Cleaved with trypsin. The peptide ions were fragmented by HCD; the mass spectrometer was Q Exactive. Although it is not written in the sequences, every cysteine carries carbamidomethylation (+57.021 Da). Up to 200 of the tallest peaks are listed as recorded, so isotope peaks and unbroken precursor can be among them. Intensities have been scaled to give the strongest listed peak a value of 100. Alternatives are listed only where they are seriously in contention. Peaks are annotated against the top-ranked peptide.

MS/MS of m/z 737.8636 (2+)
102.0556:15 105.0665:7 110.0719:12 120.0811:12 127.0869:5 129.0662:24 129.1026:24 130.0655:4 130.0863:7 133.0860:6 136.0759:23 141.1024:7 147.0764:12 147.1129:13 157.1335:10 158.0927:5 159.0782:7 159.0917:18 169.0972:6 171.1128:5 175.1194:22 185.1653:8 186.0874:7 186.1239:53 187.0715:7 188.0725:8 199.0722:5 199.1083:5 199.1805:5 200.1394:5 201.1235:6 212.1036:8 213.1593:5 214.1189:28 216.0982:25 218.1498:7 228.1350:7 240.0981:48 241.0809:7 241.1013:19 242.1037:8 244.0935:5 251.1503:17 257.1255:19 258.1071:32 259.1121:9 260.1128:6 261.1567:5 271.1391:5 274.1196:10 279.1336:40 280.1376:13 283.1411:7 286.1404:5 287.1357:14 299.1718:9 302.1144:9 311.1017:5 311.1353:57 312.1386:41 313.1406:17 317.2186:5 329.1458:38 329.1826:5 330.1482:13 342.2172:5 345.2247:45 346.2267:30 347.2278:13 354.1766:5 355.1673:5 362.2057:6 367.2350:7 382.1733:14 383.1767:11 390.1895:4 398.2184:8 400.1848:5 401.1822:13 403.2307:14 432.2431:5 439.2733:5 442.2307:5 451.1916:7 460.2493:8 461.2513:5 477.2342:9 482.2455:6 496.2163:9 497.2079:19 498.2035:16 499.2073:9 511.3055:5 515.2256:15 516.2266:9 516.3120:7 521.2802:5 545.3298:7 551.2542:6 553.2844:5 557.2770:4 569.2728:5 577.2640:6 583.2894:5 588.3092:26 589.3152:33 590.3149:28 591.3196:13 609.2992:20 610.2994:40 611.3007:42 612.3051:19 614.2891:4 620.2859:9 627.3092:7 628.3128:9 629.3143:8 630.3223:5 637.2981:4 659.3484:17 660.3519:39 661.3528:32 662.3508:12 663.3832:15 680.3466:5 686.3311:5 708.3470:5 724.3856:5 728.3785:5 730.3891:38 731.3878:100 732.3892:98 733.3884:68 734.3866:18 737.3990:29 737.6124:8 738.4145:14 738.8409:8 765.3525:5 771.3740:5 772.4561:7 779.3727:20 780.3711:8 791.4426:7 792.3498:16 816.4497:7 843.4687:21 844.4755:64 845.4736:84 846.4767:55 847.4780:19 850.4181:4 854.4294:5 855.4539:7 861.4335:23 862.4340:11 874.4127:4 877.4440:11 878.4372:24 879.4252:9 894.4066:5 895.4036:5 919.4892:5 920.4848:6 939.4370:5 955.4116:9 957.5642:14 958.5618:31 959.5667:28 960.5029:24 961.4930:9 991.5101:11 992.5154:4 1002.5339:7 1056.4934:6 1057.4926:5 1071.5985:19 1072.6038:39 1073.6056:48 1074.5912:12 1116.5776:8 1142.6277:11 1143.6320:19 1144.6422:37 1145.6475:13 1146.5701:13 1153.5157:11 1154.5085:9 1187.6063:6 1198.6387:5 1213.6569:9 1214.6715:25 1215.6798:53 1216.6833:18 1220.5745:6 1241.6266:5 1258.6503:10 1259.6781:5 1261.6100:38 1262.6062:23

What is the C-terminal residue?
The residue is lysine (K).

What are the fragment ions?
y1 +K: 147.1129
y2 +N: 261.1567
y3 +T: 362.2057
y5 +EE: 620.2859
y7 +QI: 861.4335
y8 +V: 960.5029
y9 +W: 1146.5701
y10 +D: 1261.6100
b2 +NV: 214.1189
b3 +D: 329.1458
b4 +W: 515.2256
b5 +V: 614.2891
y1-H2O: 129.1026
y1-NH3: 130.0863
b3-H2O: 311.1353
b4-NH3: 498.2035
a2: 186.1239
imm. E: 102.0556
imm. W: 159.0917
b3 13C: 330.1482
b4-NH3 13C: 499.2073
b4 13C: 516.2266
y7 13C: 862.4340
y10 13C: 1262.6062

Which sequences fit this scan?
NVDWVQIEETNK
Conf.: almost certain

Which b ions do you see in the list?
b2, b3, b4 and b5.

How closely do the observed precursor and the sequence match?
Since the calculated m/z is 737.8623, the error works out to +1.8 ppm.

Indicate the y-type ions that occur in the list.
y1, y2, y3, y5, y7, y8, y9 and y10.